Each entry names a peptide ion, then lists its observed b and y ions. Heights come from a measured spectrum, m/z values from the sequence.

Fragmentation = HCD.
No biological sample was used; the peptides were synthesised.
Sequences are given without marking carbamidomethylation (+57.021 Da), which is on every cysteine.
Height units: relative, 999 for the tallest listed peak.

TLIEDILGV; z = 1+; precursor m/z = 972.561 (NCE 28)
    (118.086 10) = y1
    (215.139 310) = b2
    (288.192 50) = y3
    (328.223 240) = b3
    (401.276 20) = y4
    (457.266 170) = b4
    (572.293 999) = b5
    (685.377 649) = b6
    (798.461 250) = b7
    (855.482 200) = b8

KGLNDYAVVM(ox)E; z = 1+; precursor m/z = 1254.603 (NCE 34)
    (186.124 44) = b2
    (295.096 441) = y2
    (299.208 235) = b3
    (394.164 279) = y3
    (413.251 353) = b4
    (493.233 264) = y4
    (528.278 984) = b5
    (691.341 500) = b6
    (727.333 176) = y6
    (762.378 867) = b7
    (861.446 999) = b8
    (960.515 397) = b9

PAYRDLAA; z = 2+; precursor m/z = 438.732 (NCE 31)
    (161.092 100) = y2
    (169.097 110) = b2
    (302.148 629) = b5(2+)
    (358.690 180) = b6(2+)
    (394.208 80) = b7(2+)
    (488.262 20) = b4
    (545.304 60) = y5
    (603.289 250) = b5
    (708.367 579) = y6
    (716.373 250) = b6
    (779.405 999) = y7
    (787.410 110) = b7

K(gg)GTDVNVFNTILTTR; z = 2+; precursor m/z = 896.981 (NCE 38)
    (175.119 220) = y1
    (276.167 110) = y2
    (300.167 260) = b2
    (377.214 220) = y3
    (401.214 140) = b3
    (490.298 290) = y4
    (516.241 120) = b4
    (603.382 150) = y5
    (615.310 130) = b5
    (704.430 160) = y6
    (729.353 40) = b6
    (818.473 380) = y7
    (828.421 40) = b7
    (965.541 999) = y8
    (1064.610 450) = y9
    (1178.653 909) = y10
    (1277.721 390) = y11
    (1392.748 230) = y12
    (1493.796 190) = y13
    (1550.817 230) = y14

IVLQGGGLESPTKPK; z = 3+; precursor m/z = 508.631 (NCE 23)
    (213.160 210) = b2
    (244.166 20) = y2
    (285.684 10) = y5(2+)
    (326.244 20) = b3
    (329.200 20) = y6(2+)
    (535.796 110) = y11(2+)
    (570.361 30) = y5
    (599.825 140) = y12(2+)
    (656.367 999) = y13(2+)
    (705.901 130) = y14(2+)
    (786.436 10) = y7
    (1070.584 20) = y11

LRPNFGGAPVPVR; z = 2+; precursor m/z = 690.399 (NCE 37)
    (175.119 709) = y1
    (270.192 322) = b2
    (371.240 204) = y3
    (371.703 43) = b7(2+)
    (555.806 107) = y11(2+)
    (567.361 215) = y5
    (633.857 86) = y12(2+)
    (638.398 43) = y6
    (695.420 86) = y7
    (742.399 97) = b7
    (752.441 247) = y8
    (813.437 322) = b8
    (899.510 215) = y9
    (910.489 32) = b9
    (1009.558 311) = b10
    (1013.553 172) = y10
    (1110.605 999) = y11
    (1205.679 54) = b12

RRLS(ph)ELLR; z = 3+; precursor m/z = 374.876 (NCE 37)
    (157.108 420) = b2(2+)
    (175.119 999) = y1
    (201.147 30) = y3(2+)
    (213.650 40) = b3(2+)
    (288.203 500) = y2
    (401.287 350) = y3
    (426.294 40) = b3
    (530.330 120) = y4

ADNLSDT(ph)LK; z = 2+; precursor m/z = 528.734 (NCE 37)
    (147.113 999) = y1
    (187.071 819) = b2
    (260.197 509) = y2
    (301.114 599) = b3
    (556.238 90) = y4
    (643.270 799) = y5
    (985.424 50) = y8

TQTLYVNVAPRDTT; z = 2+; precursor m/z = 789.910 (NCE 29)
    (230.114 833) = b2
    (331.161 416) = b3
    (444.245 139) = b4
    (492.241 55) = y4
    (589.294 971) = y5
    (607.309 83) = b5
    (660.331 888) = y6
    (706.377 55) = b6
    (730.381 83) = b13(2+)
    (759.400 305) = y7
    (873.442 999) = y8
    (919.488 83) = b8
    (972.511 971) = y9
    (1135.574 999) = y10
    (1248.658 333) = y11
    (1349.706 694) = y12

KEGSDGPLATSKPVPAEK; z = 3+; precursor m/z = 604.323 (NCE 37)
    (147.113 130) = y1
    (258.145 160) = b2
    (276.155 110) = y2
    (315.166 20) = b3
    (336.153 50) = b7(2+)
    (347.193 60) = y3
    (384.734 10) = y7(2+)
    (402.198 10) = b4
    (444.245 999) = y4
    (478.774 20) = y9(2+)
    (514.293 30) = y10(2+)
    (517.225 80) = b5
    (543.314 40) = y5
    (574.247 340) = b6
    (619.361 40) = y12(2+)
    (634.828 20) = b13(2+)
    (640.366 450) = y6
    (647.872 50) = y13(2+)
    (671.299 20) = b7
    (684.362 20) = b14(2+)
    (705.385 20) = y14(2+)
    (768.461 60) = y7
    (777.412 30) = y16(2+)
    (784.384 140) = b8
    (832.928 20) = b17(2+)
    (841.933 20) = y17(2+)
    (855.421 100) = b9
    (956.541 130) = y9
    (1027.578 110) = y10
    (1043.500 30) = b11
    (1140.662 20) = y11
    (1171.595 20) = b12
    (1237.715 10) = y12

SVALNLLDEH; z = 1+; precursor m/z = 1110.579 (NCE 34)
    (156.077 999) = y1
    (187.108 430) = b2
    (258.145 939) = b3
    (285.119 430) = y2
    (371.229 270) = b4
    (400.146 719) = y3
    (485.272 310) = b5
    (513.230 509) = y4
    (598.356 350) = b6
    (626.314 220) = y5
    (740.357 190) = y6
    (826.467 20) = b8
    (853.441 90) = y7
    (924.479 90) = y8